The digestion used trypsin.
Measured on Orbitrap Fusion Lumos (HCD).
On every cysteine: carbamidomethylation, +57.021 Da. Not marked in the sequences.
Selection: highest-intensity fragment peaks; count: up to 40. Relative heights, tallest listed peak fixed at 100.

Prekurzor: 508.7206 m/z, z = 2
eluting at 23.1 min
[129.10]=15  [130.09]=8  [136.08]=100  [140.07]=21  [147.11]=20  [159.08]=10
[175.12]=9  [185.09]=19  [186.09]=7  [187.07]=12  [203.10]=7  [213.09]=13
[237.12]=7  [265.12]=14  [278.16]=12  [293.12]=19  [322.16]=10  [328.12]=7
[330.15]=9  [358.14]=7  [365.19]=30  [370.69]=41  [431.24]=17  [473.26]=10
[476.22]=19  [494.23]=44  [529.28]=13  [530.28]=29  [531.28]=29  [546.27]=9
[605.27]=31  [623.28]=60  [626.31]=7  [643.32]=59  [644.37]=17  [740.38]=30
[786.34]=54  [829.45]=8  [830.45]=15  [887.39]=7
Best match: ETYEESMK, 99%
Modified residues: none
Formula: C42H65N9O18S
Calculated mass: 1015.4168 Da
Cleavages seen: 7 of 7
What each peak is: 147.11 is y1+, 278.16 is y2+, 365.19 is y3+, 494.23 is y4+, 623.28 is y5+, 786.34 is y6+, 887.39 is y7+, 129.10 is y1-H2O+, 130.09 is y1-NH3+, 476.22 is y4-H2O+, 605.27 is y5-H2O+, 213.09 is b2-H2O+, 203.10 is a2+, 237.12 is internal-TY-CO, 265.12 is internal-TY, 293.12 is internal-YE, 136.08 is immonium Y